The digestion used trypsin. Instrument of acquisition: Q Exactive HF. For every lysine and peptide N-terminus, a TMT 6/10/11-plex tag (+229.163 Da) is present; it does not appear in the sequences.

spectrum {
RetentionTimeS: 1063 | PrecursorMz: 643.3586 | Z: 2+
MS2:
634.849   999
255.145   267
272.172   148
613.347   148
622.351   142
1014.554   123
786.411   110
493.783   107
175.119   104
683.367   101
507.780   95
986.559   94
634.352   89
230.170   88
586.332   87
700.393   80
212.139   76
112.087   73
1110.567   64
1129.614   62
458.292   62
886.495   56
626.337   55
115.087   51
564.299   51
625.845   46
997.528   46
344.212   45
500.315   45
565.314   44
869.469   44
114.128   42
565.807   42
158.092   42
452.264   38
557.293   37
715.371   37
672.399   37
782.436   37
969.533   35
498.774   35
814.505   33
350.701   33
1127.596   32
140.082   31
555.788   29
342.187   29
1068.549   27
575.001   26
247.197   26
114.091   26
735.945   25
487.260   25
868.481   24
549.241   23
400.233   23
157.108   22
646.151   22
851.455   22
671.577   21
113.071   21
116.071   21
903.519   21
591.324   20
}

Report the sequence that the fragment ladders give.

With a charge of 2+, the precursor at m/z 643.3586 amounts to 1284.703 Da as a neutral molecule.

y ladder, read from the C-terminal end, beginning with water plus a proton (19.018):
y1 175.119: +156.101 = R
y2 272.172: +97.053 = P
y3 400.233: +128.061 = Q
y4 487.260: +87.027 = S
y5 586.332: +99.072 = V
y6 715.371: +129.039 = E
y7 786.411: +71.040 = A
MH+ - last y ion: 499.30 = possibly N + R, after taking off the terminal +229.16 (order not shown)

With a proton (1.007) as the starting point, the b ladder from the N-terminus reads:
b1 344.212: +343.205 = N with the terminal +229.16
b2 500.315: +156.103 = R
b4 700.393: +200.078 = possibly A + E, or C + P (order not shown)
b6 886.495: +186.102 = possibly S + V (order not shown)
b7 1014.554: +128.059 = Q
Last b ion to whole peptide (MH+, less water): 253.15 = possibly P + R (order not shown)

For the matched peptide, NRAEVSQPR, the calculated mass is 1284.710 Da.

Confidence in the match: confident
Matched peaks: y1 175.119 | y2 272.172 | y3 400.233 | y4 487.260 | y5 586.332 | y6 715.371 | y7 786.411 | b1 344.212 | b2 500.315 | b4 700.393 | b4^2 350.701 | b6 886.495 | b7 1014.554 | b7^2 507.780 | y1-18 157.108 | y1-17 158.092 | y2-17 255.145 | b4-17 683.367 | b4-17^2 342.187 | b5-17 782.436 | b6-18 868.481 | b6-17 869.469 | b7-17 997.528 | b7-18^2 498.774 | a4 672.399 | a7 986.559 | precursor-18^2 634.352 | precursor-17^2 634.849 | immonium R-17 112.087 | whole tag 230.170